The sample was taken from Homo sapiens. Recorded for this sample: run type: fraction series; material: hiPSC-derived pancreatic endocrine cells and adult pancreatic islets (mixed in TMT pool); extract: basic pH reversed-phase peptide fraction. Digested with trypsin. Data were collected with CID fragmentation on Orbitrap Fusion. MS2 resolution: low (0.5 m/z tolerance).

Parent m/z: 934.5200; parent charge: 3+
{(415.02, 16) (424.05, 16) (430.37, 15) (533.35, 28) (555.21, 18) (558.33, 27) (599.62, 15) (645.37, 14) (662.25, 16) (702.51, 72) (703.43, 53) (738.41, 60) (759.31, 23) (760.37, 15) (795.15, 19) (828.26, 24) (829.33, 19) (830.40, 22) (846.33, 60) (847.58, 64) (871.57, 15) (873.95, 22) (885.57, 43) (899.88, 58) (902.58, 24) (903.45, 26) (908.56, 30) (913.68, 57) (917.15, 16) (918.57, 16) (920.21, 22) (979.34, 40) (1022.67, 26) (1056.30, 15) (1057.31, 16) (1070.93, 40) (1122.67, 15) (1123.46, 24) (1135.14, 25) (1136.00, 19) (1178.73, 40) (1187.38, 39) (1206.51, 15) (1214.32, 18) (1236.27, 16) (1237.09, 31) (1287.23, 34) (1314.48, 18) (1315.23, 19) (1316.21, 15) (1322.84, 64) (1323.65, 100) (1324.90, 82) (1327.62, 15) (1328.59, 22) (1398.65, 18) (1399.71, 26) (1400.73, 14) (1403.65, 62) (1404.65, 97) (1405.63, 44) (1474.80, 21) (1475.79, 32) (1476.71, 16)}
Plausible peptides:
1. [TMT6plex]-TVQSNSPISALAPTGK[TMT6plex]EEGLSTR | 0.99
Formula: C114[13C]8H207N31[15N]2O41 | Monoisotopic mass: 2800.5336 Da | Precursor mass error: +1.6 ppm | Cleavages seen: 13 of 22 | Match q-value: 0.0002 | Protein match: Vesicle-associated membrane protein-associated protein B/C (VAPB, O95292) | Protein positions: 201-223 | Protein's organism: Homo sapiens | Neutral mass: 2800.538 Da
Fragment annotation: 702.51 (y11²⁺) | 1403.65 (y11) | 846.33 (b6) | 1070.93 (b17²⁺) | 533.35 (y5) | 558.33 (b3) | 1135.14 (b18²⁺) | 759.31 (b5) | 830.40 (y14²⁺) | 873.95 (y15²⁺) | 1474.80 (y12) | 1314.48 (b22²⁺) | 1398.65 (b12) | 662.25 (y6) | 1236.27 (y22²⁺) | 430.37 (b2) | 1327.62 (b11) | 1122.67 (y20²⁺) | 645.37 (b4)